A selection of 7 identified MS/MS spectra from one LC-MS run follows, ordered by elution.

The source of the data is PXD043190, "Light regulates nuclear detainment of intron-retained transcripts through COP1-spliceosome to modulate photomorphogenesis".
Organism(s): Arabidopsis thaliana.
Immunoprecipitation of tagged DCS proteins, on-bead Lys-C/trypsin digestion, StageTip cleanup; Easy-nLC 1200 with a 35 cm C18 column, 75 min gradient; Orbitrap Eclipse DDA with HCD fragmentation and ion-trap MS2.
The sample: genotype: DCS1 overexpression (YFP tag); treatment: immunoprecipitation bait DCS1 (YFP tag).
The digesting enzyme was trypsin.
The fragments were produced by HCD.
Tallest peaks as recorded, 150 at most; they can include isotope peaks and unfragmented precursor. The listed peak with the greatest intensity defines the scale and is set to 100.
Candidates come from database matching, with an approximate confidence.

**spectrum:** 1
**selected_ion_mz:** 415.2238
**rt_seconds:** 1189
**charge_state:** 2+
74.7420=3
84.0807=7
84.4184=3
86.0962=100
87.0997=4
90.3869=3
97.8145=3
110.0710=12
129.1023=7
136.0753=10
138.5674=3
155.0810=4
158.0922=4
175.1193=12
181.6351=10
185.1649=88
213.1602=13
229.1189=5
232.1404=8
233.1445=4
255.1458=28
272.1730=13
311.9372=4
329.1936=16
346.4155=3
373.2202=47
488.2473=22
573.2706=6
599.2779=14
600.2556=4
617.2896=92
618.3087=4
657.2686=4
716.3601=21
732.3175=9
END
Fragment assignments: 175.1193 y1 +R, 272.1730 y2 +P, 373.2202 y3 +T, 488.2473 y4 +D, 617.2896 y5 +E, 716.3601 y6 +V, 213.1602 b2 +LV, 158.0922 y1-NH3, 255.1458 y2-NH3, 599.2779 y5-H2O, 185.1649 a2, 229.1189 int(VE), 86.0962 imm. L/I, 87.0997 imm. L/I iso1
Hits:
* LVEDTPR - 99%
Calculated mass: 828.4341 Da; Precursor neutral mass: 828.433 Da; Peptide ends: one end was not made by the enzyme

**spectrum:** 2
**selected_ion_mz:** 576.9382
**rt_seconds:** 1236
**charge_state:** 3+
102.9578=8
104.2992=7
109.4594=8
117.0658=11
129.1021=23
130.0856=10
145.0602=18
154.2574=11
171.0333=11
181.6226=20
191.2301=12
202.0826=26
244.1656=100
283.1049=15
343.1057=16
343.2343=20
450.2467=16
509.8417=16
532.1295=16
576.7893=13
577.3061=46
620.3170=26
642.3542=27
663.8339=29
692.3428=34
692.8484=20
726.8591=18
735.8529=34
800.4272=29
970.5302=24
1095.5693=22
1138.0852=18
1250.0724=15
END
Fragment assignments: 244.1656 y2 +PK, 343.2343 y3 +V, 1095.5693 y10, 620.3170 y12++ +GS, 663.8339 y13++ +S, 692.3428 y14++ +G, 735.8529 y15++ +S, 145.0602 b2 +GS, 129.1021 y1-H2O, 130.0856 y1-NH3, 726.8591 y15-H2O++, 117.0658 a2, 202.0826 int(SN), 692.8484 y14++ iso1
Hits:
* GSNSGSGSSSSEAYKVPK - 90%
Calculated mass: 1727.7962 Da; Precursor neutral mass: 1727.793 Da; Peptide ends: one end was not made by the enzyme

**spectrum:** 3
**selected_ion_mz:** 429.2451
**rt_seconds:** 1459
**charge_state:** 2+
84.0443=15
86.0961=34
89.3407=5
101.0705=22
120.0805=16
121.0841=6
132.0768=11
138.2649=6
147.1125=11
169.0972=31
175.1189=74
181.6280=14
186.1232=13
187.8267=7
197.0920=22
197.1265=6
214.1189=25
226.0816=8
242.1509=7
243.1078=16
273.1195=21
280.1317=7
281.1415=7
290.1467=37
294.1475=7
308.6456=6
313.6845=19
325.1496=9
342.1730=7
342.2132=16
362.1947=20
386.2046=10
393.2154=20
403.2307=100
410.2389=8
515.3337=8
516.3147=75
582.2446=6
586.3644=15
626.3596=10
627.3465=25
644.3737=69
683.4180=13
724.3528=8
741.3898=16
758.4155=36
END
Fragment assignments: 175.1189 y1 +R, 290.1467 y2 +D, 403.2307 y3 +I, 516.3147 y4 +I, 644.3737 y5 +Q, 758.4155 y6 +N, 214.1189 b2 +VN, 273.1195 y2-NH3, 386.2046 y3-NH3, 626.3596 y5-H2O, 627.3465 y5-NH3, 313.6845 y5-H2O++, 741.3898 y6-NH3, 197.0920 b2-NH3, 325.1496 b3-NH3, 186.1232 a2, 242.1509 int(QI), 243.1078 int(NQ), 84.0443 imm. Q-NH3, 86.0961 imm. L/I, 101.0705 imm. Q
Hits:
* VNQIIDR - 99%
Calculated mass: 856.4767 Da; Precursor neutral mass: 856.476 Da; Peptide ends: one end was not made by the enzyme

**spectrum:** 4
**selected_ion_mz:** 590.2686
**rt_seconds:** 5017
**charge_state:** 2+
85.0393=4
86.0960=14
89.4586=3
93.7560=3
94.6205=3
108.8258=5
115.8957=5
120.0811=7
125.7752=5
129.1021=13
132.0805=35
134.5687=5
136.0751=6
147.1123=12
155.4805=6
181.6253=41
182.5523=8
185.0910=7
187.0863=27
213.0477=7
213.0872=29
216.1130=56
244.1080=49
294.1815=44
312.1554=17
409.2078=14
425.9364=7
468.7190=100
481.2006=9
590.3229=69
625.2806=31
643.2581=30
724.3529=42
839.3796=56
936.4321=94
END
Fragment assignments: 147.1123 y1 +K, 294.1815 y2 +F, 409.2078 y3 +D, 625.2806 y5 +TD, 724.3529 y6 +V, 839.3796 y7 +D, 936.4321 y8 +P, 468.7190 y8++, 244.1080 b2 +GW, 129.1021 y1-H2O, 216.1130 a2, 185.0910 int(PD-CO), 213.0872 int(PD), 312.1554 int(PDV), 643.2581 int(PDVTDD), 120.0811 imm. F
Hits:
* GWPDVTDDFK - 99%
Calculated mass: 1178.5244 Da; Precursor neutral mass: 1178.523 Da; Peptide ends: one end was not made by the enzyme

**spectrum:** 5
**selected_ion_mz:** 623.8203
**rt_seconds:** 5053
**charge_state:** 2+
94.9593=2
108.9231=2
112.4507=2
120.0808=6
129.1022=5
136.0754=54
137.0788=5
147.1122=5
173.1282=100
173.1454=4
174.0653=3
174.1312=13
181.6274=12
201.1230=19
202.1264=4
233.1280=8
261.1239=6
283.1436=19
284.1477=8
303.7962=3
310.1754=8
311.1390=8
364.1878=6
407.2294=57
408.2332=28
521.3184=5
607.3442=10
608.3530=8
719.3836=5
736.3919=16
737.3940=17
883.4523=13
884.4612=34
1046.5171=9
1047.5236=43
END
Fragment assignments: 147.1122 y1 +K, 310.1754 y2 +Y, 407.2294 y3 +P, 607.3442 y5 +SL, 736.3919 y6 +E, 883.4523 y7 +F, 1046.5171 y8 +Y, 201.1230 b2 +SI, 364.1878 b3 +Y, 129.1022 y1-H2O, 173.1282 a2, 233.1280 int(PY-CO), 261.1239 int(PY), 283.1436 int(YF-CO), 311.1390 int(YF), 120.0808 imm. F, 136.0754 imm. Y, 137.0788 imm. Y iso1, 174.1312 a2 iso1, 202.1264 b2 iso1, 284.1477 int(YF-CO) iso1, 408.2332 y3 iso1, 608.3530 y5 iso1
Hits:
* SIYFESLPYK - 99%
Calculated mass: 1245.6281 Da; Precursor neutral mass: 1245.626 Da; Peptide ends: one end was not made by the enzyme

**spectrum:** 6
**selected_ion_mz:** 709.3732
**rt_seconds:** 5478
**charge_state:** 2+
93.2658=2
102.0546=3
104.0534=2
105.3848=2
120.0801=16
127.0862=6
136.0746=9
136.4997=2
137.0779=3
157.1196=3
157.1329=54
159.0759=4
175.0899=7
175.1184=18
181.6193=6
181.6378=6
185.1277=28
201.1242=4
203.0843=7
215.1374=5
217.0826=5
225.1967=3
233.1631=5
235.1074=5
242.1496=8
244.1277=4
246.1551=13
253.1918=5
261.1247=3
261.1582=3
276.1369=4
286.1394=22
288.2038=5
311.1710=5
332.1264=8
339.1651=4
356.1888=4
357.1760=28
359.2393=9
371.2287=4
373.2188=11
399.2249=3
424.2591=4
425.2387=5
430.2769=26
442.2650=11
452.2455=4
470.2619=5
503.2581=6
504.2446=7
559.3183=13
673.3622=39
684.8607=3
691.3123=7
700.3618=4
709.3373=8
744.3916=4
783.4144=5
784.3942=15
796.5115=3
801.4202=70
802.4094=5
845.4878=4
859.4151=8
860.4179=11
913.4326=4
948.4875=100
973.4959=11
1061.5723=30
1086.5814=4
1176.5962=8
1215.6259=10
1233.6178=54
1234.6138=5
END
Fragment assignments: 175.1184 y1 +R, 246.1551 y2 +A, 359.2393 y3 +L, 430.2769 y4 +A, 559.3183 y5 +E, 673.3622 y6 +N, 801.4202 y7 +Q, 948.4875 y8 +F, 1061.5723 y9 +L, 1176.5962 y10 +D, 1233.6178 y11 +G, 185.1277 b2 +AL, 242.1496 b3 +G, 357.1760 b4 +D, 470.2619 b5 +L, 783.4144 y7-H2O, 784.3942 y7-NH3, 339.1651 b4-H2O, 452.2455 b5-H2O, 157.1329 a2, 442.2650 a5, 700.3618 precursor-H2O++, 233.1631 int(LF-CO), 261.1582 int(LF), 286.1394 int(LGD), 399.2249 int(LGDL), 503.2581 int(LFQN), 504.2446 int(DLFQ), 102.0546 imm. E, 120.0801 imm. F, 1234.6138 y11 iso1
Hits:
* ALGDLFQNEALAR - 99%
Calculated mass: 1416.7361 Da; Precursor neutral mass: 1416.732 Da; Peptide ends: one end was not made by the enzyme

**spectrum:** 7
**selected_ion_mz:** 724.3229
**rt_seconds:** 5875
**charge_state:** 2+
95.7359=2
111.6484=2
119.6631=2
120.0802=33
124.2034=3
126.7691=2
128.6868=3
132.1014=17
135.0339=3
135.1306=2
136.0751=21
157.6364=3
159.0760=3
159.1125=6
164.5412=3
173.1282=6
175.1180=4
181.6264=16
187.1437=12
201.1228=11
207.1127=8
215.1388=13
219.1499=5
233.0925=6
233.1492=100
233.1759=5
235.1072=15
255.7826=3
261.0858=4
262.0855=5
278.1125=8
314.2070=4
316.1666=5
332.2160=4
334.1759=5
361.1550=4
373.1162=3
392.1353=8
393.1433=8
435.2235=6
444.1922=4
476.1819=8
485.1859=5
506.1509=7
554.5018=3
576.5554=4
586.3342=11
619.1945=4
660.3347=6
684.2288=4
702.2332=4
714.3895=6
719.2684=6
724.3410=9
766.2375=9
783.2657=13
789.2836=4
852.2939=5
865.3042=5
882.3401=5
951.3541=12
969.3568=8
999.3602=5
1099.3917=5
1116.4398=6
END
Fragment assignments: 132.1014 y1 +L, 233.1492 y2 +T, 332.2160 y3 +V, 278.1125 b2 +YN, 393.1433 b3 +D, 783.2657 b6 +ENM(ox), 882.3401 b7 +V, 969.3568 b8 +S, 1116.4398 b9 +F, 215.1388 y2-H2O, 314.2070 y3-H2O, 261.0858 b2-NH3, 619.1945 b5-NH3, 766.2375 b6-NH3, 865.3042 b7-NH3, 951.3541 b8-H2O, 1099.3917 b9-NH3, 173.1282 int(VT-CO), 201.1228 int(VT), 207.1127 int(SF-CO), 235.1072 int(SF), 262.0855 int(NM(ox)), 316.1666 int(VSF-H2O), 334.1759 int(VSF), 361.1550 int(NM(ox)V), 435.2235 int(SFVT), 506.1509 int(DENM(ox)), 120.0802 imm. F, 136.0751 imm. Y
Hits:
* YNDENM(ox)VSFVTL - 99%
Calculated mass: 1446.6337 Da; Precursor neutral mass: 1446.631 Da; Peptide ends: one end was not made by the enzyme